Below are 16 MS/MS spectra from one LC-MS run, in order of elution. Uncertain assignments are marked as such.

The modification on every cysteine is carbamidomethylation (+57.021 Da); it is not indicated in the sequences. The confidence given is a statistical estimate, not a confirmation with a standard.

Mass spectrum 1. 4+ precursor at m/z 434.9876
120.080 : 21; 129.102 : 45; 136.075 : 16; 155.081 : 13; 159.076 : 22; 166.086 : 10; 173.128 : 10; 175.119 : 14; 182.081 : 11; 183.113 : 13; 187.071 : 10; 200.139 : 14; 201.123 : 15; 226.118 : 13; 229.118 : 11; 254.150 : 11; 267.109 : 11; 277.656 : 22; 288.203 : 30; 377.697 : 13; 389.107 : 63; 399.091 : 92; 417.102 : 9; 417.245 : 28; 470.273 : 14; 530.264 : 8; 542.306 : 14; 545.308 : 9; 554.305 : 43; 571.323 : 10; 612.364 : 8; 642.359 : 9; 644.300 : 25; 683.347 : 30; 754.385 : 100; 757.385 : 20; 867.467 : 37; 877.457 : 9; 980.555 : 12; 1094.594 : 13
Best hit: IDATNKNIIAEHEIR (confidence 99%)
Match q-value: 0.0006
Precursor neutral mass: 1735.921 Da
Fragment assignments: 159.08 int DA-CO, 175.12 y_1, 187.07 int DA, 201.12 a_2, 229.12 b_2, 267.11 int EH, 277.66 y_4²⁺, 288.20 y_2, 377.70 y_6²⁺, 417.25 y_3, 470.27 int NKNI, 554.31 y_4, 683.35 y_5, 754.39 y_6, 757.39 b_7, 867.47 y_7, 980.56 y_8, 1094.59 y_9

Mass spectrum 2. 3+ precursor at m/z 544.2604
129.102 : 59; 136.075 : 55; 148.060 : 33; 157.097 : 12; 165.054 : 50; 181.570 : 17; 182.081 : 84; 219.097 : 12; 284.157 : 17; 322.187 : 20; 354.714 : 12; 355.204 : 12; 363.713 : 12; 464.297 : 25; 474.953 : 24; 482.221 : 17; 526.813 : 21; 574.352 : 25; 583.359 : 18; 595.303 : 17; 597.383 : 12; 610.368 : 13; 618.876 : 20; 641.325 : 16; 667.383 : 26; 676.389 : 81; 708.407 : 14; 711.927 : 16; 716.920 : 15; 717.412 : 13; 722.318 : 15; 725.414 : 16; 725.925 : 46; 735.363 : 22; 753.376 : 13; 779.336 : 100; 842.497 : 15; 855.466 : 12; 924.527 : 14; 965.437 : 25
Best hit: ALHCIASVGSREMAE (confidence 99%)
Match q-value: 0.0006
Precursor neutral mass: 1629.759 Da
Fragment assignments: 148.06 y_1, 219.10 y_2, 322.19 b_3, 482.22 b_4, 595.30 b_5, 641.33 b_12²⁺, 722.32 y_6, 735.36 b_7-H2O, 753.38 b_7, 779.34 y_7, 965.44 y_9

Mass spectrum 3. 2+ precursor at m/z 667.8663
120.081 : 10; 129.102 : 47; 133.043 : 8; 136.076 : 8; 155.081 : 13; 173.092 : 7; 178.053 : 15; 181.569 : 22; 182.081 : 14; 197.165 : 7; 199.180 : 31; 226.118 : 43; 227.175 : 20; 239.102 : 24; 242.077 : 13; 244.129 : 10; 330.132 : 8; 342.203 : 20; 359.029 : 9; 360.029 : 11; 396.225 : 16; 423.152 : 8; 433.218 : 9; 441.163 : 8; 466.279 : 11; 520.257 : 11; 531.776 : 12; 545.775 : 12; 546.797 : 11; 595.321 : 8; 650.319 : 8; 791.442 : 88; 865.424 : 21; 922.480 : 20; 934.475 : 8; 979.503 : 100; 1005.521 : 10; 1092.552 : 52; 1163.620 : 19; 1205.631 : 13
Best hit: KISAGNIQERAF via the M+1 peak (confidence 90%)
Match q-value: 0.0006
Precursor neutral mass: 1333.718 Da (M+1 peak)
Fragment assignments: 120.08 imm(F), 650.32 y_5, 934.48 y_8, 1005.52 y_9, 1092.55 y_10, 1205.63 y_11

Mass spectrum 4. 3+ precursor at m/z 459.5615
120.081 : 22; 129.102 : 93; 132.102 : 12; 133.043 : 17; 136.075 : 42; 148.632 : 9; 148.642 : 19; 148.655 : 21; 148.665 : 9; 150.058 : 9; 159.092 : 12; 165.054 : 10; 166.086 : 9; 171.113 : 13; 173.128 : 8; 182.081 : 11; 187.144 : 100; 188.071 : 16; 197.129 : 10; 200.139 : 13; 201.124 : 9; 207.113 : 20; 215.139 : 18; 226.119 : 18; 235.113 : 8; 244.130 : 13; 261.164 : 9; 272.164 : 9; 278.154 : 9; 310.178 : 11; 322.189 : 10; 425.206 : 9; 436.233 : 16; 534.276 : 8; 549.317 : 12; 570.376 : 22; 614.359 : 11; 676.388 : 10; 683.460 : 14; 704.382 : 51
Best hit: LAHNLCEIDKY via the M+1 peak (confidence 98%)
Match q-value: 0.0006
Precursor neutral mass: 1375.663 Da (M+1 peak)
Fragment assignments: 133.04 imm(C(cam)), 136.08 imm(Y), 182.08 y_1, 310.18 y_2, 322.19 b_3, 425.21 y_3, 436.23 b_4, 549.32 b_5

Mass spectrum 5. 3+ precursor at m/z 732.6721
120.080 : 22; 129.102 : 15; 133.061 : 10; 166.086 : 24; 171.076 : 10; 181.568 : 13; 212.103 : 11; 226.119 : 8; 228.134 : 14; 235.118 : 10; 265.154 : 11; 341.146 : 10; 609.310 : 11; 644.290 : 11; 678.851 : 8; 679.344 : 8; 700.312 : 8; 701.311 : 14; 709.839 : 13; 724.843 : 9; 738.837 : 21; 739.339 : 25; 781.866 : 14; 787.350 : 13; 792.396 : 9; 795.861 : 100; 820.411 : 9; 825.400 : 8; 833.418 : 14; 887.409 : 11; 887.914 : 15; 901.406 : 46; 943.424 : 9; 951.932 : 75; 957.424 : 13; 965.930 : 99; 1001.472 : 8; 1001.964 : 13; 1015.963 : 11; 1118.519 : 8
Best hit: INMVERNCRSSENPNEVF via the M+1 peak (confidence 90%)
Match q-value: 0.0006
Precursor neutral mass: 2194.994 Da (M+1 peak)
Fragment assignments: 120.08 imm(F), 166.09 y_1, 212.10 int NP, 228.13 b_2, 265.15 y_2, 341.15 int ENP, 738.84 b_12²⁺, 739.34 b_12²⁺ 13C, 787.35 b_13-NH3²⁺, 795.86 b_13²⁺, 901.41 b_15²⁺, 965.93 b_16²⁺

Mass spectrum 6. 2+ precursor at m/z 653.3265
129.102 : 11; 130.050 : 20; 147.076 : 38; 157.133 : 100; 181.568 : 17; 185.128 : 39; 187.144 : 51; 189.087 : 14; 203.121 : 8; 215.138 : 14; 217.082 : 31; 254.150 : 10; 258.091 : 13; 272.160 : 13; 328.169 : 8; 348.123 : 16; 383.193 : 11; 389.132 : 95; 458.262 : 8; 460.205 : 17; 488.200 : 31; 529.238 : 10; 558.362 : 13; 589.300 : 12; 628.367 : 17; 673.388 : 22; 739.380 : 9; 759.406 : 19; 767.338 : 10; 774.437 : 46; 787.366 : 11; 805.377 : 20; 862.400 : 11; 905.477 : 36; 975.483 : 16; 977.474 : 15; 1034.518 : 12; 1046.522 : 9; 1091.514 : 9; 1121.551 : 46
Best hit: TINPIYEHVGY (confidence 55%); something else (confidence 45%)
Precursor neutral mass: 1304.638 Da
Fragment assignments: 187.14 a_2, 215.14 b_2, 767.34 y_6, 862.40 y_7-H2O, 977.47 y_8, 1091.51 y_9

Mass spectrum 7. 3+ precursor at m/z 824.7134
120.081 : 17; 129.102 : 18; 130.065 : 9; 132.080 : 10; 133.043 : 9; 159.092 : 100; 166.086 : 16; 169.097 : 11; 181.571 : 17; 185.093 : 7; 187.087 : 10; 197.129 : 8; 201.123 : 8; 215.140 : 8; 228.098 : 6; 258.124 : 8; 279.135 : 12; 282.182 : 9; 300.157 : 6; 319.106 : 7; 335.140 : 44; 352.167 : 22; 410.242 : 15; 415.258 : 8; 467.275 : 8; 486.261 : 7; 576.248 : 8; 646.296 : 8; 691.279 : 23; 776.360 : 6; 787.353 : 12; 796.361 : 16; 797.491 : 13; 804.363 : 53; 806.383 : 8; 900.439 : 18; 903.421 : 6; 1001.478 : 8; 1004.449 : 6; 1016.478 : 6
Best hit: SACKEDIPSEKSEEITTGSAWF (confidence 90%)
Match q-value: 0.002
Precursor neutral mass: 2471.118 Da
Fragment assignments: 120.08 imm(F), 133.04 imm(C(cam)), 159.09 imm(W), 166.09 y_1, 185.09 int PS, 197.13 int IT-H2O, 215.14 int IT, 258.12 int AW, 319.11 b_3, 352.17 y_2, 486.26 int KEDI, 576.25 b_5, 691.28 b_6, 776.36 a_7, 787.35 b_14-NH3²⁺, 804.36 b_7, 1004.45 y_18-H2O²⁺, 1016.48 b_19-H2O²⁺

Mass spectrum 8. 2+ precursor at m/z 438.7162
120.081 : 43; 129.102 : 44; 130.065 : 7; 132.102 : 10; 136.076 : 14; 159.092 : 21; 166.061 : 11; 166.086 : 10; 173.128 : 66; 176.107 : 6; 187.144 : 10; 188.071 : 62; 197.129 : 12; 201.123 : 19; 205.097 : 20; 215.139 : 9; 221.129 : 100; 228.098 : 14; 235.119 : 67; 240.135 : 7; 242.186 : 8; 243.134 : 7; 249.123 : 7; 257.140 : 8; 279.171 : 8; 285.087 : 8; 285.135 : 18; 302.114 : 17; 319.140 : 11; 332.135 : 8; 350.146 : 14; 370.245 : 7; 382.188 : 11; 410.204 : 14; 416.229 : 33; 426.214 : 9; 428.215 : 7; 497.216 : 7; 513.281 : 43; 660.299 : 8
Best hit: TFDPHFL (confidence 95%)
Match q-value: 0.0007
Precursor neutral mass: 875.418 Da
Fragment assignments: 120.08 imm(F), 132.10 y_1, 221.13 a_2, 249.12 b_2, 279.17 y_2, 350.15 int DPH, 382.19 int PHF, 416.23 y_3, 497.22 int FDPH, 513.28 y_4

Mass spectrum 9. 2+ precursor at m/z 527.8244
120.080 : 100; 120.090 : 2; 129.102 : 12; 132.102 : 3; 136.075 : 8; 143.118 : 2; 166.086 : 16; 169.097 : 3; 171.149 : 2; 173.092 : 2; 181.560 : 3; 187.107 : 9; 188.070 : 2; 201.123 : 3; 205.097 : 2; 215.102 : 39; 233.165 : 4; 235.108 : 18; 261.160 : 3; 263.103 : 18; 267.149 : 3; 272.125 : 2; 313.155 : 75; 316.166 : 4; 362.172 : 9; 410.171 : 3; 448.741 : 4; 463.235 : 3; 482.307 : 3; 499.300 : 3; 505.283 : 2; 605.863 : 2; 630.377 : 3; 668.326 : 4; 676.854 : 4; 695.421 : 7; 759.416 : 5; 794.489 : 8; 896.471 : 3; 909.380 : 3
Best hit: IFVGGVPRPL (confidence 35%); something else (confidence 65%)
Precursor neutral mass: 1053.634 Da
Fragment assignments: 120.08 imm(F), 132.10 y_1, 233.17 a_2, 261.16 b_2, 482.31 y_4, 695.42 y_7, 794.49 y_8

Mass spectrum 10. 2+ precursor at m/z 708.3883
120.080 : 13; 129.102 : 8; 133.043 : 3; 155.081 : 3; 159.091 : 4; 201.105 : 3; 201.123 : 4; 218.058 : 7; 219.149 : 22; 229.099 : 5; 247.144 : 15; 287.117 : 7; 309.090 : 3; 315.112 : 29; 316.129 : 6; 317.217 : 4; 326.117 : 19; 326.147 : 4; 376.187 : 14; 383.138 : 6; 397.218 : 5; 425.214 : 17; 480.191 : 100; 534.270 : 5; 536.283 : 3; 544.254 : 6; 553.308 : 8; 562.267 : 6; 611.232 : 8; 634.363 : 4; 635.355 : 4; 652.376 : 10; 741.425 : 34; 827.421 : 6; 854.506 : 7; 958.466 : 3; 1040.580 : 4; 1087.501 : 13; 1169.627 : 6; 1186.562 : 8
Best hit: FVEWIPNNVKVA (confidence 90%)
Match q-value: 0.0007
Precursor neutral mass: 1414.762 Da
Fragment assignments: 120.08 imm(F), 159.09 imm(W), 219.15 a_2, 247.14 b_2, 317.22 y_3, 326.15 int PNN, 376.19 b_3, 425.21 int PNNV, 534.27 a_4, 544.25 b_4-H2O, 553.31 int PNNVK, 562.27 b_4, 652.38 int PNNVKV, 741.43 y_7, 854.51 y_8, 1040.58 y_9, 1169.63 y_10

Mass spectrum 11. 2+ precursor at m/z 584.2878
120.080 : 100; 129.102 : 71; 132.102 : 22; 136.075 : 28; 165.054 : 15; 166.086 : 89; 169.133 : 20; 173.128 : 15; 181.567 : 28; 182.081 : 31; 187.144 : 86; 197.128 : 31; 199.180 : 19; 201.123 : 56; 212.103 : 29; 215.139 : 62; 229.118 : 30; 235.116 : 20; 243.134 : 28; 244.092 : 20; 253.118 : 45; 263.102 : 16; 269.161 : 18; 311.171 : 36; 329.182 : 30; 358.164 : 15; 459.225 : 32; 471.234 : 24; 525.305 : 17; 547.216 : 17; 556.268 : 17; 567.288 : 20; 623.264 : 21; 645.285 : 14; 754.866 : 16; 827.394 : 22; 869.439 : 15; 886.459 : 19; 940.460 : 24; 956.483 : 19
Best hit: TLNPVFDQSF (confidence 99%)
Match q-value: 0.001
Precursor neutral mass: 1166.561 Da
Fragment assignments: 120.08 imm(F), 166.09 y_1, 187.14 a_2, 197.13 b_2-H2O, 212.10 int NP, 215.14 b_2, 244.09 int DQ, 253.12 y_2, 263.10 int FD, 311.17 b_3-H2O, 329.18 b_3, 459.23 int PVFD, 525.31 b_5

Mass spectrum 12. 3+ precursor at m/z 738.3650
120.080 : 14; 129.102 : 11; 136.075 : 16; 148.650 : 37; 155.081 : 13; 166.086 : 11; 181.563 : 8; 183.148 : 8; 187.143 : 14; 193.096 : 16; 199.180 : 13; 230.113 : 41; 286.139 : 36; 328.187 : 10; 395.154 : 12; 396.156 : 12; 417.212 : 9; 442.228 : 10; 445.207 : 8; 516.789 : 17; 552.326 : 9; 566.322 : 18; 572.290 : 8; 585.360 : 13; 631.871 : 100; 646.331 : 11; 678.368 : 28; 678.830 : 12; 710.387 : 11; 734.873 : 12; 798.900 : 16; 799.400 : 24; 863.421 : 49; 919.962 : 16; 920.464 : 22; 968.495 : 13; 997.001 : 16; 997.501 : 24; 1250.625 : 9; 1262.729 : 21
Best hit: GYGPIEQLPDYNRIRSGMF (confidence 90%)
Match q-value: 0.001
Precursor neutral mass: 2212.073 Da
Fragment assignments: 120.08 imm(F), 136.08 imm(Y), 166.09 y_1, 193.10 a_2, 572.29 y_9²⁺, 734.87 y_12²⁺, 798.90 y_13²⁺, 799.40 y_13²⁺ 13C, 863.42 y_14²⁺, 919.96 y_15²⁺, 920.46 y_15²⁺ 13C, 968.50 y_16²⁺, 997.00 y_17²⁺, 997.50 y_17²⁺ 13C

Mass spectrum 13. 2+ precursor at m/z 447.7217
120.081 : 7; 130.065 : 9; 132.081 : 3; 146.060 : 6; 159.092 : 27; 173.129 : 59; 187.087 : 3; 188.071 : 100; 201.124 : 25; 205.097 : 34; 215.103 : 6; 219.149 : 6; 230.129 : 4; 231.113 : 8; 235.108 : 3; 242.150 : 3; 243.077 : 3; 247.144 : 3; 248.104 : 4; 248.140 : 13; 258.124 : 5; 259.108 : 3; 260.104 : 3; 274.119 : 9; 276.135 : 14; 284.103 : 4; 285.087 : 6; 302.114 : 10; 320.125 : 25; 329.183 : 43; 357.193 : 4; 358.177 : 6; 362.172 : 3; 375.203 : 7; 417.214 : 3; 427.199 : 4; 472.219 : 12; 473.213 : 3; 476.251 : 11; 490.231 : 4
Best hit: SIQFVDW (confidence 99%)
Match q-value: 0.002
Precursor neutral mass: 893.429 Da
Fragment assignments: 120.08 imm(F), 159.09 imm(W), 173.13 a_2, 187.09 y_1-H2O, 201.12 b_2, 205.10 y_1, 215.10 int VD, 219.15 int FV-CO, 242.15 int IQ, 247.14 int FV, 248.14 int QF-CO, 276.14 int QF, 302.11 y_2-H2O, 320.13 y_2, 329.18 b_3, 362.17 int FVD, 375.20 int QFV, 476.25 b_4, 490.23 int QFVD

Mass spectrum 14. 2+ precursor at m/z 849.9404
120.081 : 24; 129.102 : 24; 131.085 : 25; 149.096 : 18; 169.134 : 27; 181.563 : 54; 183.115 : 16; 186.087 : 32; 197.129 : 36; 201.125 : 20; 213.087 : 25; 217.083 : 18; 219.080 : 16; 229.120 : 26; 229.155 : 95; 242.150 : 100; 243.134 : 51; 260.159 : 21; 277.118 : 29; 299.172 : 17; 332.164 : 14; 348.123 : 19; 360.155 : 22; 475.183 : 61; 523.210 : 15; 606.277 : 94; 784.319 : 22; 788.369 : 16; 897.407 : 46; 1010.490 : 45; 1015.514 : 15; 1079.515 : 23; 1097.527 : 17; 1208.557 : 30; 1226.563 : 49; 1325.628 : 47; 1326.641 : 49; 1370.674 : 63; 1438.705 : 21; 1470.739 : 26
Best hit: STNASDHALLSEVIQL via the M+1 peak (confidence 90%)
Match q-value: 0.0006
Precursor neutral mass: 1697.866 Da (M+1 peak)
Fragment assignments: 242.15 y_2-H2O, 243.13 y_2-NH3, 260.16 y_2, 784.32 b_8, 897.41 b_9, 1010.49 b_10, 1079.52 b_11-H2O, 1097.53 b_11, 1208.56 b_12-H2O, 1226.56 b_12, 1325.63 b_13, 1326.64 b_13 13C, 1438.71 b_14

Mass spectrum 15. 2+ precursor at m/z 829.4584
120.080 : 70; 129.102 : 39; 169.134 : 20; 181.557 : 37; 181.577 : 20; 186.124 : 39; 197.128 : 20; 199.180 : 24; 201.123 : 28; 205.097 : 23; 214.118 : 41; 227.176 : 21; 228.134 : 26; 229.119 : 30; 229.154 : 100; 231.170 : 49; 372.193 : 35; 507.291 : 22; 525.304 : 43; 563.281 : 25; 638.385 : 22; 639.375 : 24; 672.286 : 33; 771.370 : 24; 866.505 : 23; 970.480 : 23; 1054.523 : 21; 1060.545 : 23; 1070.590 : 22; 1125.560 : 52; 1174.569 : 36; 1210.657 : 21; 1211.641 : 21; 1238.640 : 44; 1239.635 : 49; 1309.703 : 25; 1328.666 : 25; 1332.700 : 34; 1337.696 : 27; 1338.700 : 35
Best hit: LLNTTIAGVEEADVVL via the M+1 peak (confidence 60%); something else (confidence 40%)
Precursor neutral mass: 1656.902 Da (M+1 peak)
Fragment assignments: 199.18 a_2, 227.18 b_2, 231.17 y_2, 525.30 b_5-H2O, 638.39 b_6-H2O, 639.38 b_6-NH3, 866.51 b_9-NH3

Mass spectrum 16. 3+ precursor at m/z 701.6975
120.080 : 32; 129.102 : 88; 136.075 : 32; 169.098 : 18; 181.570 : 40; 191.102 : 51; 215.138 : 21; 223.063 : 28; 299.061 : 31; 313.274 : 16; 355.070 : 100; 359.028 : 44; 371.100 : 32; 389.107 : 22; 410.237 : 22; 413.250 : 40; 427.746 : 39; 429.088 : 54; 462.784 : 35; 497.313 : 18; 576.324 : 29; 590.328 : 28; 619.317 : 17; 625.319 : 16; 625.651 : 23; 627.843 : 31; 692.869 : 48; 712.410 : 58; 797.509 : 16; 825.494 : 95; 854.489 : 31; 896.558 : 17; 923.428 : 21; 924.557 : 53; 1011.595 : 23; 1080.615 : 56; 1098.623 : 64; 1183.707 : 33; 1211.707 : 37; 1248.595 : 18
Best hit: GVYDTAKGMLPDPKNVHIF via the M+1 peak (confidence 60%); something else (confidence 40%)
Precursor neutral mass: 2102.071 Da (M+1 peak)
Fragment assignments: 120.08 imm(F), 129.10 a_2, 136.08 imm(Y), 427.75 y_7²⁺, 590.33 y_10²⁺, 854.49 y_7, 923.43 b_9, 1248.60 b_12

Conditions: Organism of origin: Homo sapiens. Cleaved with chymotrypsin. MS/MS on Orbitrap Eclipse, fragmentation by HCD.